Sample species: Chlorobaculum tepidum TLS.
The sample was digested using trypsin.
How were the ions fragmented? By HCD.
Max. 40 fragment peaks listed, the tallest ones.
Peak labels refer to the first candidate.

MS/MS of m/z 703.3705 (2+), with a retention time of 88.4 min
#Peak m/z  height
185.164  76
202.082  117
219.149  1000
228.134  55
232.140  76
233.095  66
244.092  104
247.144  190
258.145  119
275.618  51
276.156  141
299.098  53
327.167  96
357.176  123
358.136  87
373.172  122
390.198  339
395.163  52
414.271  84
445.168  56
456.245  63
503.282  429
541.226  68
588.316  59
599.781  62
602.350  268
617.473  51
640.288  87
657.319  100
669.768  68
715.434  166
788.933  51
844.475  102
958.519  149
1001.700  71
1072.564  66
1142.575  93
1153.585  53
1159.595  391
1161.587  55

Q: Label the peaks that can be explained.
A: y2 at 276.156, y3 at 390.198, y4 at 503.282, y5 at 602.350, y6 at 715.434, y7 at 844.475, y8 at 958.519, y9 at 1072.564, y10 at 1159.595, b2 at 247.144, y2-H2O at 258.145, y3-NH3 at 373.172, y10-NH3 at 1142.575, a2 at 219.149, int(SN) at 202.082, int(IN) at 228.134, int(NE) at 244.092, int(NEL) at 357.176, int(NNE) at 358.136, int(SNNE) at 445.168, int(NELV) at 456.245

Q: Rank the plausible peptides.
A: FVSNNELVINEK, firm, 99%

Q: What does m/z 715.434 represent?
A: Assignment for m/z 715.434: y6, i.e. the last 6 residues (LVINEK), charge 1+.

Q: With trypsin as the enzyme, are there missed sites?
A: Count: 0.

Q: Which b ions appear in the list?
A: b2.

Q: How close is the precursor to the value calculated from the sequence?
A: Expected m/z 703.3697; deviation +1.1 ppm.